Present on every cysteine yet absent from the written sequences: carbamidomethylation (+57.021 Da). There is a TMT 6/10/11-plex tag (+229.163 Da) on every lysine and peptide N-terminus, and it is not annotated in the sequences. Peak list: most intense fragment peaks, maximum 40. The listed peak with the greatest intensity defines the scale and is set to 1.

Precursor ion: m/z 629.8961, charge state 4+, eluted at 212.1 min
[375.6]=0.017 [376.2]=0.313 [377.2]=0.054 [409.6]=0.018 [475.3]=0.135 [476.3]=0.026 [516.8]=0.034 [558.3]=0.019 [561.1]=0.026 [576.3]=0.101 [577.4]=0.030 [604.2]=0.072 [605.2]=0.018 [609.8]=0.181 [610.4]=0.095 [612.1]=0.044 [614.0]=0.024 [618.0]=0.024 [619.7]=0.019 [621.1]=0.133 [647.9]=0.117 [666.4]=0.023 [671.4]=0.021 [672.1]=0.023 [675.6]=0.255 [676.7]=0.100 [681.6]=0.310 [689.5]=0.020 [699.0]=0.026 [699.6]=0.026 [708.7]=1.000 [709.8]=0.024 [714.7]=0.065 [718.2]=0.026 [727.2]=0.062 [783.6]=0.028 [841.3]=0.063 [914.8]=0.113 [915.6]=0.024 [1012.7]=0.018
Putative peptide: VKIPAGTILTLDM[Oxidation]LTVK
ID confidence: near certain
Theoretical neutral mass: 2515.5632 Da
Precursor error: -3.1 ppm
Backbone bonds with an ion: 7 of 16
Order not fixed by the main ion series: V1-T10
Fragment matches:
* 376.2 = y1
* 475.3 = y2
* 914.8 = b13++
* 576.3 = y3
* 841.3 = b12++
* 727.2 = b10++
* 377.2 = y1 M+1
* 577.4 = y3 M+1
* 783.6 = b11++
* 671.4 = y4-H2O
* 689.5 = y4

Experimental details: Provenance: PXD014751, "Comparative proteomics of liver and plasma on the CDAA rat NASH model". Sample origin: Rattus norvegicus. Sample conditions: strain: Han Wistar (RjHan:WI); time: 12 weeks on diet; diet: CDAA and CSAA animals mixed in one TMT plex. Cleaved with trypsin. Spectra were recorded on Orbitrap Fusion Lumos using CID fragmentation. Expect fragment mass errors of up to 0.5 m/z.